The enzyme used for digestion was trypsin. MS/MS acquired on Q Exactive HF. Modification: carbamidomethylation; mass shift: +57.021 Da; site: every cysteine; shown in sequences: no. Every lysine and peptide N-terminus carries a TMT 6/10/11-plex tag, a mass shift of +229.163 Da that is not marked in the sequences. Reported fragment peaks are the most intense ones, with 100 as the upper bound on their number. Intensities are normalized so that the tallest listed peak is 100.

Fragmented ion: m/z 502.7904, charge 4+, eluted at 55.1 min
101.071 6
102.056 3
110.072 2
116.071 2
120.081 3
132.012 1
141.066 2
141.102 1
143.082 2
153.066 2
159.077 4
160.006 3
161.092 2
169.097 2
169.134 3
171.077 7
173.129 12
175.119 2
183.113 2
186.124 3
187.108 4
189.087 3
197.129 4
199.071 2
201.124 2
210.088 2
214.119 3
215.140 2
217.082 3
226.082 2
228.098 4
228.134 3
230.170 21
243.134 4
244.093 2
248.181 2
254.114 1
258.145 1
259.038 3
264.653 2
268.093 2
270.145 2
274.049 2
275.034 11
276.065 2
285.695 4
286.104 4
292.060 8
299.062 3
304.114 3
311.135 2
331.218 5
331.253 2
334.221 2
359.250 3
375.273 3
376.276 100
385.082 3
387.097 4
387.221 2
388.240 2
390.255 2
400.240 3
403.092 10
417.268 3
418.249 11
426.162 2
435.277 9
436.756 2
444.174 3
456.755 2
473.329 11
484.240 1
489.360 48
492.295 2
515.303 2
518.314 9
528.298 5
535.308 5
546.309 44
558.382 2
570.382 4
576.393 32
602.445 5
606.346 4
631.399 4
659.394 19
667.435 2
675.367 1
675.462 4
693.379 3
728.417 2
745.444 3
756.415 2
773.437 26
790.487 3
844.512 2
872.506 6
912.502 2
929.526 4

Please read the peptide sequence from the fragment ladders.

The 4+ precursor ion, m/z 502.7904, has neutral mass 2007.132 Da.

With water plus a proton (19.018) as the starting point, the y ladder from the C-terminus reads:
y1 376.276: +357.258 = K(+229.16)
y2 489.360: +113.084 = L/I
y3 576.393: +87.033 = S
y4 675.462: +99.069 = V
y5 790.487: +115.025 = D
From the last y ion up to MH+: 1217.65 = an open gap

Take a proton (1.007) as the start and read the b series from the N-terminus:
b1 331.218: +330.211 = T with the terminal +229.16
b2 418.249: +87.031 = S
b3 546.309: +128.060 = Q
b4 659.394: +113.085 = L/I
b5 773.437: +114.043 = N
b6 872.506: +99.069 = V
b7 929.526: +57.020 = G

Given the precursor mass, the b ion at 929.526 and the y ion at 790.487 break bonds that are 289.13 apart: an open gap

Partial sequence: TSQLNVG[289.13 Da]DVSLK. Leu and Ile weigh the same, so both are written L.

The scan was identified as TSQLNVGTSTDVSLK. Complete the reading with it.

TST weighs 289.127, for the gap of 289.13.
Total: 2007.125 Da calculated, 2007.132 Da from the precursor.

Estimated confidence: 99%
Assigned peaks:
  376.276 y1
  489.360 y2
  576.393 y3
  675.462 y4
  790.487 y5
  331.218 b1
  418.249 b2
  546.309 b3
  659.394 b4
  773.437 b5
  872.506 b6
  929.526 b7
  359.250 y1-NH3
  558.382 y3-H2O
  400.240 b2-H2O
  528.298 b3-H2O
  756.415 b5-NH3
  912.502 b7-NH3
  390.255 a2
  518.314 a3
  631.399 a4
  745.444 a5
  844.512 a6
  141.066 GT-H2O internal
  159.077 GT internal
  161.092 TS-CO internal
  169.097 VS-H2O internal
  171.077 TS-H2O internal
  173.129 SL-CO internal
  183.113 SL-H2O internal
  186.124 NV-CO internal
  187.108 VS internal
  189.087 TS internal
  199.071 TD-H2O internal
  201.124 SL internal
  214.119 NV internal
  217.082 TD internal
  228.134 LN internal
  258.145 VGT internal
  286.104 STD-H2O internal
  304.114 STD internal
  101.071 Imm-Q
  230.170 tag ion